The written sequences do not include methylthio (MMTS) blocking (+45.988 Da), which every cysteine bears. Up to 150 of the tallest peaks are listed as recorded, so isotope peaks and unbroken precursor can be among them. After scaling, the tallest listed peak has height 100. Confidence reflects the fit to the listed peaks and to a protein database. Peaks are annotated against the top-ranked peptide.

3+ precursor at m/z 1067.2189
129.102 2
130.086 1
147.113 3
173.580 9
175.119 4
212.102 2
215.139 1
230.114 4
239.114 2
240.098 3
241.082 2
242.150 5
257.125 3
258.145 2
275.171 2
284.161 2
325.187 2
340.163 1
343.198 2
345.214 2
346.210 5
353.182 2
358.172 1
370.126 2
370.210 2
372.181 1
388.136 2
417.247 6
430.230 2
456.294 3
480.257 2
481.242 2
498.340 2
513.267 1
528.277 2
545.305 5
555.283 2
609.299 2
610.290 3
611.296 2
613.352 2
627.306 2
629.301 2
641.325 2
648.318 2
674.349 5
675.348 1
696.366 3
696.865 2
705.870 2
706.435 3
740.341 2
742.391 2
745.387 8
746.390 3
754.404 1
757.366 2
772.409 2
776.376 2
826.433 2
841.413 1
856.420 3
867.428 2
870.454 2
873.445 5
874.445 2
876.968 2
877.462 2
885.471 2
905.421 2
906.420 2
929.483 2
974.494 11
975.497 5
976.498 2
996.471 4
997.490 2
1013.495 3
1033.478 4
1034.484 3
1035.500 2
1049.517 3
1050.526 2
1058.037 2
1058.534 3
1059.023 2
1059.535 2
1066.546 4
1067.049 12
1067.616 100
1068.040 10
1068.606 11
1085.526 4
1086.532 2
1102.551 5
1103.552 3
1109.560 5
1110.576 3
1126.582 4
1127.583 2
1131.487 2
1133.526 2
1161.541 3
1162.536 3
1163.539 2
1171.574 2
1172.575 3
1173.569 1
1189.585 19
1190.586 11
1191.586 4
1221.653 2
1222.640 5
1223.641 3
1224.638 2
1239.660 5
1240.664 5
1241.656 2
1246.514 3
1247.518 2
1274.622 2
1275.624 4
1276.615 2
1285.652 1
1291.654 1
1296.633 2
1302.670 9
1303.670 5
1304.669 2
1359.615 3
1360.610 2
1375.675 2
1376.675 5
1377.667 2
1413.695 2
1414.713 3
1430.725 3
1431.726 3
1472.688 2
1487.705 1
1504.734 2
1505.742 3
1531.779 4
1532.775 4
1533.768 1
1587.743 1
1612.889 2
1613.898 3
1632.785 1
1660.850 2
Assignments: 147.113 y1 | 275.171 y2 | 346.210 y3 | 417.247 y4 | 545.305 y5 | 674.349 y6 | 745.387 y7 | 873.445 y8 | 974.494 y9 | 1102.551 y10 | 1189.585 y11 | 1302.670 y12 | 1430.725 y13 | 1531.779 y14 | 257.125 b2 | 370.210 b3 | 627.306 b5 | 1013.495 b8 | 1126.582 b9 | 1239.660 b10 | 885.471 b15^2 | 129.102 y1-H2O | 130.086 y1-NH3 | 258.145 y2-NH3 | 528.277 y5-NH3 | 856.420 y8-NH3 | 1085.526 y10-NH3 | 1171.574 y11-H2O | 1285.652 y12-NH3 | 1413.695 y13-NH3 | 239.114 b2-H2O | 240.098 b2-NH3 | 353.182 b3-NH3 | 480.257 b4-H2O | 481.242 b4-NH3 | 609.299 b5-H2O | 610.290 b5-NH3 | 867.428 b7-NH3 | 996.471 b8-NH3 | 1109.560 b9-NH3 | 555.283 b9-NH3^2 | 1221.653 b10-H2O | 1222.640 b10-NH3 | 826.433 b14-NH3^2 | 212.102 int(QT-H2O) | 215.139 int(TL) | 230.114 int(QT) | 242.150 int(QL) | 325.187 int(TLQ-H2O) | 340.163 int(QTQ-H2O) | 343.198 int(TLQ) | 358.172 int(QTQ) | 372.181 int(EEL) | 430.230 int(STLQ) | 611.296 b5-NH3 13C | 675.348 y6 13C | 746.390 y7 13C | 874.445 y8 13C | 975.497 y9 13C | 976.498 y9 13C2 | 1086.532 y10-NH3 13C | 1103.552 y10 13C | 1127.583 b9 13C | 1190.586 y11 13C | 1191.586 y11 13C2 | 1223.641 b10-NH3 13C | 1224.638 b10-NH3 13C2 | 1240.664 b10 13C | 1303.670 y12 13C | 1304.669 y12 13C2 | 1431.726 y13 13C | 1532.775 y14 13C | 1533.768 y14 13C2
Proposed peptide: QQLQEKEELISTLQTQLSQTQAEQAAQK - 99%
Modified residues: none; Precursor mass error: -0.6 ppm; Intensity explained: 46%; Bond coverage: 20 of 27; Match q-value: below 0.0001; Taxon: Mus musculus

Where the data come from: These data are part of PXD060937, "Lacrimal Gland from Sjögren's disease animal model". The sample analysed here came from Mus musculus. The study compares the lacrimal gland proteome of a mouse model of Sjögren's disease and aqueous-deficient dry eye with wild-type control mice. Lacrimal glands from 38-week-old male NOD-derived NOR/LtJ mice and age- and sex-matched BALB/c controls were analysed by label-free quantitative proteomics. Sample details: material: lacrimal gland; strain: BALB/c; health: healthy control; time: 38 weeks of age; extract: urea lysate, S-Trap tryptic digest. Digestion of the proteins employed trypsin. MS/MS on Orbitrap Fusion ETD, fragmentation by HCD.